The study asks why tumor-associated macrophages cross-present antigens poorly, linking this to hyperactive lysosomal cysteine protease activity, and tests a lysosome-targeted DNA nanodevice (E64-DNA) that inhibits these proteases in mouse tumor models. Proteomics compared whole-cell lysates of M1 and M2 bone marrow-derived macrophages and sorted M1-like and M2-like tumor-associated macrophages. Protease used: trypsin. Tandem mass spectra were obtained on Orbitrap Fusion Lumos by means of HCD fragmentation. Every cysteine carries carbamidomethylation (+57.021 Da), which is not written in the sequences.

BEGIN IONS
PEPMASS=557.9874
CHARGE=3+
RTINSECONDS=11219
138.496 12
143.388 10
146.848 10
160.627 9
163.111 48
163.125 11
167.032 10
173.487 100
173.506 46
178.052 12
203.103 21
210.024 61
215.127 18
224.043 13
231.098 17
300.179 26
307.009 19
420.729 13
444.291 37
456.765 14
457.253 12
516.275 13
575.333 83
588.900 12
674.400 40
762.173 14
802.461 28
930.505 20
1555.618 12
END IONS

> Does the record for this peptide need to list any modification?
No, none.

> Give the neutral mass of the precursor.
Multiplying (m/z − 1.00728) by 3 gives a neutral mass of 1670.940 Da.

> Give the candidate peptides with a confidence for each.
TETLALLQQVMGVLR
Reliability: almost certain
Lower-ranked matches: none

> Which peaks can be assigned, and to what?
a2 (203.10), b2 (231.10), y4 (444.29), y8-NH3++ (457.25), y5 (575.33), y6 (674.40), y7 (802.46), y8 (930.51)

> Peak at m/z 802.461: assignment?
Ion: y7. m/z: 802.461. Corresponds to the last 7 residues (QVMGVLR), charge 1+.

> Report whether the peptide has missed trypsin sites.
No.